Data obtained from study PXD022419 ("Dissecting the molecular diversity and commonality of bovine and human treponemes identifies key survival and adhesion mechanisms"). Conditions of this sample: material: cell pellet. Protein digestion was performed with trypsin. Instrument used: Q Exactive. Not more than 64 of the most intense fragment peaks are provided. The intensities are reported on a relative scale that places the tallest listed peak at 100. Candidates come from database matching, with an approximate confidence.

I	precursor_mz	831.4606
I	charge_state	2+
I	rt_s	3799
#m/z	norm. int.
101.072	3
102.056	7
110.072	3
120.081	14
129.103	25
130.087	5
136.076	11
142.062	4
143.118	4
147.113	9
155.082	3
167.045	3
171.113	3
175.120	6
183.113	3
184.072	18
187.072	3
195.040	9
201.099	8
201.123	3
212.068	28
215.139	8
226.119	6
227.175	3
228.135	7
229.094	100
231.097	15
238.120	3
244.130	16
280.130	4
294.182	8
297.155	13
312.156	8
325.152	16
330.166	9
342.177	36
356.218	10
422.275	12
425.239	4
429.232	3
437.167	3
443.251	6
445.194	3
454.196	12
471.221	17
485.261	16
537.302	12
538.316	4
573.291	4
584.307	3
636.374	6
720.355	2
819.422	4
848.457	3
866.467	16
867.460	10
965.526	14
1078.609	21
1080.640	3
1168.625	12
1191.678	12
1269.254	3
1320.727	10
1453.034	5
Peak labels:
ion	m/z
y1	147.113
y2	294.182
y3	422.275
y4	537.302
y5	636.374
y7	866.467
y8	965.526
y9	1078.609
y10	1191.678
y11	1320.727
b2	229.094
b3	342.177
b4	471.221
b5	584.307
y1-H2O	129.103
y1-NH3	130.087
y7-H2O	848.457
b2-NH3	212.068
b3-NH3	325.152
b4-NH3	454.196
a2	201.099
internal VT-H2O	183.113
internal VT	201.123
internal IL	227.175
internal NI	228.135
internal TE	231.097
internal DK	244.130
internal VTE-H2O	312.156
internal VTE	330.166
internal IEI	356.218
internal VTEV	429.232
internal LVTE	443.251
internal TEVD	445.194
imm. E	102.056
imm. F	120.081
Peptide: NNIEILVTEVDKFK
P(correct): 0.99
Molecular formula: C75H124N18O24; Monoisotopic mass: 1660.9036 Da; Mass error: +1.8 ppm; Matched intensity: 73%; Order taken from the database: T8-E9